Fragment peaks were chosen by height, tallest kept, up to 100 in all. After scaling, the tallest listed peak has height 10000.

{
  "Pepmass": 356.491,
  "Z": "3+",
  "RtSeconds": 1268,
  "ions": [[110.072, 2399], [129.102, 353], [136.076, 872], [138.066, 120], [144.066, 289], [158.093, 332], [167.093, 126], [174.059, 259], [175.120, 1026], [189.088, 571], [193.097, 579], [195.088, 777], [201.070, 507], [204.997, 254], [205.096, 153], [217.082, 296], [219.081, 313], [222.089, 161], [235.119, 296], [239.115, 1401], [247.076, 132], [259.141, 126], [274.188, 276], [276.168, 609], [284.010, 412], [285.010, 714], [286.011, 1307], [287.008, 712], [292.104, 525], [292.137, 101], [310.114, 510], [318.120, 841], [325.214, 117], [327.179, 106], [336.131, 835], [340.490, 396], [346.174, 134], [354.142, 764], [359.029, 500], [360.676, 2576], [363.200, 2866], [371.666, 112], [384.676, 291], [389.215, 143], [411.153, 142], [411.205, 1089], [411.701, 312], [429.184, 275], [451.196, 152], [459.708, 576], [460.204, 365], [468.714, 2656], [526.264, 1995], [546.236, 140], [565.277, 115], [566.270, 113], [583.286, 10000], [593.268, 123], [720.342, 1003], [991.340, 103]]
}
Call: MDTHGYSTR (0.99)
Mods: none | Monoisotopic mass: 1066.4502 Da | Explained intensity: 75% | Protein: Receptor-type tyrosine-protein phosphatase U (PTPRU, Q92729) | Protein's organism: Homo sapiens | Order not shown by the fragments: none
Assignments:
| m/z | ion |
|---|---|
| 110.072 | Imm-H |
| 136.076 | Imm-Y |
| 158.093 | y1-NH3 |
| 167.093 | internal-HG-CO |
| 175.120 | y1 |
| 189.088 | internal-ST |
| 195.088 | internal-HG |
| 217.082 | internal-DT |
| 219.081 | a2 |
| 239.115 | internal-TH |
| 247.076 | b2 |
| 259.141 | y2-NH3 |
| 276.168 | y2 |
| 336.131 | internal-DTH-H2O |
| 346.174 | y3-NH3 |
| 354.142 | internal-DTH |
| 360.676 | y6++ |
| 363.200 | y3 |
| 411.205 | y7++ |
| 459.708 | y8-H2O++ |
| 460.204 | y8-NH3++ |
| 468.714 | y8++ |
| 526.264 | y4 |
| 565.277 | y5-H2O |
| 583.286 | y5 |
| 720.342 | y6 |

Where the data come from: Species: Homo sapiens. MS2 fragmentation method: HCD.